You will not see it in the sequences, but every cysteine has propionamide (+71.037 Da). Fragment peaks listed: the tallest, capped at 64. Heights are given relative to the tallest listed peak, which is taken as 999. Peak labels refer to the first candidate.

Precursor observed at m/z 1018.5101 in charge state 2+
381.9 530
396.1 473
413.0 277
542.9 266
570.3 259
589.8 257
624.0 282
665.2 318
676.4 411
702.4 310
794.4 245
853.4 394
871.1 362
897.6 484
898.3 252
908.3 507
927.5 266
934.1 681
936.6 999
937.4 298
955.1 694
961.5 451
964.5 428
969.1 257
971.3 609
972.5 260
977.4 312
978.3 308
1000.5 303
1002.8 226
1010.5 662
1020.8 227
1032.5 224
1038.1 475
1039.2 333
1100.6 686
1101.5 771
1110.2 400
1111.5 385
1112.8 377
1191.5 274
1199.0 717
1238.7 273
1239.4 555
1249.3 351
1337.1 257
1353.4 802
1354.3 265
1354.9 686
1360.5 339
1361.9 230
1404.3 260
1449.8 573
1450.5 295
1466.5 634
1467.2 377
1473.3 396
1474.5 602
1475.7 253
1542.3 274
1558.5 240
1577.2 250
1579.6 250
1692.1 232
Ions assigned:
a(6)	413.0
b(7)	570.3
b(8)-H2O	665.2
y(6)	676.4
y(16)++	897.6
b(10)-H2O	908.3
y(18)++	969.1
y(9)	1110.2
y(10)	1238.7
y(11)	1353.4
y(11) isotope	1354.3
b(13)	1360.5
y(12)	1466.5
Putative peptide: VAAGAAEIDKCPYITDEAK (confidence 99%)
Mods: only the fixed ones
Elemental formula: C88H142N22O31S
Calculated monoisotopic mass: 2034.9932 Da
Bonds covered: 7 of 18
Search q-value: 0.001
Residues whose order the peaks leave open: G4-E7, C11-Y13, I14-K19

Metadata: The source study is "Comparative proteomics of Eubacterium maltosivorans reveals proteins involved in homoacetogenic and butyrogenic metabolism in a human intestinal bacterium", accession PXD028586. Organism: Eubacterium maltosivorans. Experimental condition: material: cells; time: late exponential phase. Protease used: trypsin. MS2 spectra: CID, acquired on LTQ Orbitrap. Fragment masses are of low resolution, good to about 0.5 m/z.